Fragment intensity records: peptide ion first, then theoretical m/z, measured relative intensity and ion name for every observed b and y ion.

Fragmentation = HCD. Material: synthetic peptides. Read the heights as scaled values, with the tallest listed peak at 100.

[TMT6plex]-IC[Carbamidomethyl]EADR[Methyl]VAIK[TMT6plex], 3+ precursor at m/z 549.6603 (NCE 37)
343.254 | 30 b_1+
376.276 | 75 y_1+
415.295 | 100 y_5++
489.360 | 48 y_2+
494.758 | 23 b_6++
503.285 | 16 b_2+
508.327 | 32 y_7++
560.397 | 98 y_3+
579.811 | 10 b_8++
632.328 | 22 b_3+
636.353 | 8 b_9++
652.863 | 22 y_9++
659.465 | 45 y_4+
703.365 | 16 b_4+
818.392 | 53 b_5+

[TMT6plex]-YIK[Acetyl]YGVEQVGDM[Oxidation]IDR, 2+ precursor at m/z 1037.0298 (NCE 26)
175.119 | 90 y_1+
290.146 | 7 y_2+
393.234 | 93 b_1+
403.230 | 8 y_3+
506.318 | 73 b_2+
550.265 | 57 y_4+
676.423 | 100 b_3+
722.314 | 17 y_6+
821.382 | 9 y_7+
839.486 | 56 b_4+
896.508 | 22 b_5+
949.441 | 23 y_8+
995.576 | 35 b_6+
1078.483 | 11 y_9+
1124.619 | 36 b_7+
1177.552 | 8 y_10+
1234.573 | 32 y_11+
1252.677 | 24 b_8+
1351.746 | 26 b_9+
1397.637 | 23 y_12+
1523.794 | 32 b_11+
1567.742 | 10 y_13+

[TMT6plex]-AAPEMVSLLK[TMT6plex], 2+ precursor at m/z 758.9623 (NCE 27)
301.207 | 38 b_1+
372.244 | 100 b_2+
376.276 | 36 y_1+
469.297 | 2 b_3+
489.360 | 19 y_2+
573.344 | 3 y_8++
598.340 | 16 b_4+
602.444 | 10 y_3+
608.862 | 6 y_9++
689.476 | 29 y_4+
729.380 | 15 b_5+
788.544 | 13 y_5+
828.449 | 18 b_6+
915.481 | 9 b_7+
919.585 | 12 y_6+
1028.565 | 11 b_8+
1048.627 | 3 y_7+
1141.649 | 17 b_9+
1145.680 | 80 y_8+
1216.717 | 23 y_9+

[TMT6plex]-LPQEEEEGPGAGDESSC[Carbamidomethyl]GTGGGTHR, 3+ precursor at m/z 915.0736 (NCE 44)
175.119 | 51 y_1+
312.178 | 10 y_2+
343.254 | 100 b_1+
413.226 | 3 y_3+
440.307 | 8 b_2+
470.247 | 3 y_4+
527.268 | 5 y_5+
568.366 | 34 b_3+
584.290 | 16 y_6+
685.338 | 7 y_7+
697.408 | 36 b_4+
742.359 | 17 y_8+
826.451 | 28 b_5+
902.390 | 11 y_9+
955.493 | 19 b_6+
989.422 | 10 y_10+
1076.454 | 12 y_11+
1084.536 | 12 b_7+
1141.557 | 13 b_8+
1205.496 | 9 y_12+
1320.523 | 3 y_13+
1377.545 | 8 y_14+
1505.603 | 2 y_16+

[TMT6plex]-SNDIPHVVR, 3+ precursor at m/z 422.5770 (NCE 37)
175.119 | 18 y_1+
255.661 | 15 y_4++
274.187 | 6 y_2+
304.187 | 6 y_5++
317.202 | 5 b_1+
373.256 | 17 y_3+
431.245 | 21 b_2+
510.315 | 22 y_4+
546.272 | 100 b_3+
607.367 | 31 y_5+
659.356 | 8 b_4+

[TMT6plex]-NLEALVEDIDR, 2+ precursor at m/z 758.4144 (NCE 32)
175.119 | 100 y_1+
290.146 | 6 y_2+
344.213 | 37 b_1+
403.230 | 95 y_3+
457.297 | 23 b_2+
518.257 | 27 y_4+
586.340 | 44 b_3+
647.299 | 9 y_5+
657.377 | 35 b_4+
746.368 | 11 y_6+
770.461 | 50 b_5+
859.452 | 11 y_7+
869.529 | 32 b_6+
930.489 | 32 y_8+
998.572 | 25 b_7+
1059.532 | 24 y_9+
1113.599 | 75 b_8+
1172.616 | 22 y_10+
1226.683 | 6 b_9+
1341.710 | 44 b_10+

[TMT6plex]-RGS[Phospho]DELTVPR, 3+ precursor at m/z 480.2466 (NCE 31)
175.119 | 54 y_1+
186.124 | 3 y_3++
193.639 | 9 b_1++
222.150 | 10 b_2++
272.172 | 46 y_2+
305.649 | 10 b_3++
363.163 | 39 b_4++
371.240 | 22 y_3+
427.684 | 45 b_5++
472.288 | 100 y_4+
484.226 | 13 b_6++
534.750 | 5 b_7++
585.372 | 46 y_5+
714.414 | 44 y_6+
829.441 | 16 y_7+

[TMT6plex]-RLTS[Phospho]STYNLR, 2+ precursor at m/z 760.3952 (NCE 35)
175.119 | 100 y_1+
288.203 | 22 y_2+
386.271 | 55 b_1+
402.246 | 12 y_3+
499.355 | 5 b_2+
565.309 | 13 y_4+
600.403 | 7 b_3+
616.797 | 3 b_8++
753.389 | 35 y_6+

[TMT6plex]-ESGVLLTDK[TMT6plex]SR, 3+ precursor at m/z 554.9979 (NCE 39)
175.119 | 26 y_1+
262.151 | 6 y_2+
310.208 | 100 y_3++
359.213 | 24 b_1+
367.722 | 8 y_4++
418.245 | 9 y_5++
446.245 | 5 b_2+
474.787 | 8 y_6++
503.266 | 28 b_3+
531.329 | 12 y_7++
580.864 | 4 y_8++
602.335 | 66 b_4+
609.374 | 9 y_9++
619.409 | 10 y_3+
652.890 | 30 y_10++
701.421 | 7 b_9++
715.419 | 55 b_5+
734.436 | 6 y_4+
744.937 | 25 b_10++
828.503 | 12 b_6+
835.484 | 14 y_5+
929.551 | 2 b_7+
948.568 | 8 y_6+
1044.578 | 16 b_8+
1061.652 | 7 y_7+
1304.774 | 2 y_10+

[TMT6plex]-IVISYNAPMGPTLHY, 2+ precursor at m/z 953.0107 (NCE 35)
182.081 | 2 y_1+
319.140 | 100 y_2+
343.254 | 63 b_1+
432.224 | 10 y_3+
442.323 | 72 b_2+
533.272 | 2 y_4+
555.407 | 51 b_3+
630.325 | 13 y_5+
642.439 | 45 b_4+
687.346 | 16 y_6+
805.502 | 21 b_5+
818.387 | 2 y_7+
862.474 | 8 b_14++
915.439 | 19 y_8+
919.545 | 57 b_6+
986.476 | 5 y_9+
990.582 | 84 b_7+
1087.635 | 5 b_8+
1100.519 | 2 y_10+
1218.675 | 11 b_9+
1275.697 | 9 b_10+
1350.615 | 1 y_12+

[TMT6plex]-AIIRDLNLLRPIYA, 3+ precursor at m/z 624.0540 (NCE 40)
253.118 | 66 y_2+
301.207 | 34 b_1+
342.242 | 22 b_4++
399.755 | 66 b_5++
414.291 | 86 b_2+
456.297 | 8 b_6++
463.255 | 17 y_4+
480.287 | 6 y_8++
513.319 | 86 b_7++
527.375 | 45 b_3+
569.861 | 100 b_8++
619.356 | 20 y_5+
626.403 | 50 b_9++
672.393 | 5 y_11++
704.453 | 3 b_10++
728.935 | 9 y_12++
732.440 | 38 y_6+
785.477 | 9 y_13++
798.503 | 6 b_5+
845.524 | 28 y_7+
959.567 | 28 y_8+
1025.630 | 3 b_7+
1072.651 | 28 y_9+
1187.678 | 17 y_10+

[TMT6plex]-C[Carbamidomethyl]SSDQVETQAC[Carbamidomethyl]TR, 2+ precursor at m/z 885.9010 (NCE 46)
175.119 | 47 y_1+
276.167 | 13 y_2+
390.201 | 35 b_1+
436.197 | 9 y_3+
477.233 | 17 b_2+
507.234 | 14 y_4+
564.265 | 16 b_3+
635.293 | 10 y_5+
679.292 | 100 b_4+
736.341 | 18 y_6+
807.350 | 78 b_5+
865.383 | 5 y_7+
906.419 | 19 b_6+
964.452 | 5 y_8+
1035.461 | 13 b_7+
1092.510 | 18 y_9+
1207.537 | 5 y_10+
1381.601 | 5 y_12+

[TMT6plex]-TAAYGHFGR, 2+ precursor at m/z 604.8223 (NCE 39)
175.119 | 49 y_1+
232.140 | 13 y_2+
331.218 | 24 b_1+
379.209 | 11 y_3+
402.255 | 13 b_2+
415.722 | 43 b_6++
473.292 | 31 b_3+
489.256 | 8 b_7++
517.766 | 15 b_8++
573.289 | 9 y_5+
636.355 | 27 b_4+
693.377 | 100 b_5+
736.353 | 10 y_6+
807.390 | 22 y_7+
830.436 | 20 b_6+
878.427 | 37 y_8+
1034.526 | 17 b_8+